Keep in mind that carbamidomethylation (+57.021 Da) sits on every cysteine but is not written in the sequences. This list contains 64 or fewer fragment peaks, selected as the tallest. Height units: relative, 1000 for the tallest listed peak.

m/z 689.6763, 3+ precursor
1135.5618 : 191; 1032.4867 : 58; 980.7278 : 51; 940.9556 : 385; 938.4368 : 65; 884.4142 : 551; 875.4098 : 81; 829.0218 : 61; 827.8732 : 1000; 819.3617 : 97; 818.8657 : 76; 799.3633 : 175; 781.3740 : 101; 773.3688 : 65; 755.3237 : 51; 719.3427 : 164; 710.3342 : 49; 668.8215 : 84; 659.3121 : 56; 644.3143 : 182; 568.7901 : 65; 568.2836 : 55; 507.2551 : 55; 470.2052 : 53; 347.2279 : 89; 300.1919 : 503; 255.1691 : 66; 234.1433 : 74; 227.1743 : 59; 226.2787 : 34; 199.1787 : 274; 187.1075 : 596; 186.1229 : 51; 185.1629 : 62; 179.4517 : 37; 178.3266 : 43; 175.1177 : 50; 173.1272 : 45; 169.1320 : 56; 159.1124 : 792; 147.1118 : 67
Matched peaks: 147.11: y_1 | 347.23: y_3 | 507.26: y_4 | 644.31: y_5 | 781.37: y_6 | 1135.56: y_9 | 568.28: y_9++ | 668.82: y_12++ | 719.34: y_13++ | 799.36: y_14++ | 827.87: y_15++ | 884.41: y_16++ | 940.96: y_17++ | 187.11: b_2 | 300.19: b_3 | 710.33: y_13-H2O++ | 818.87: y_15-H2O++ | 819.36: y_15-NH3++ | 875.41: y_16-H2O++ | 159.11: a_2 | 199.18: int. II-CO | 227.17: int. II | 568.79: y_9++ isotope
First choice: SVIIGCTGGSPEKHHCTVK
Confidence in the match: almost certain
Molecular formula: C86H143N27O28S2
Monoisotopic mass: 2066.0037 Da
Error: +1.6 ppm
Cleavages seen: 12 of 18
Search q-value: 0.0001
Precursor neutral mass: 2066.007 Da
Stretches of unproven order: S1-V2, G8-S10, P11-K13, T17-V18

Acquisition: The sample analysed here came from Toxoplasma gondii GT1. Toxoplasma gondii tachyzoites with the rhoptry kinase RON13 knocked down were compared with parental parasites. RON4 was immunoprecipitated and analysed by mass spectrometry to study the RON complex. The study aims to show how RON13 affects phosphorylation and invasion. Protein cleavage by trypsin. Instrument of acquisition: Q Exactive Plus.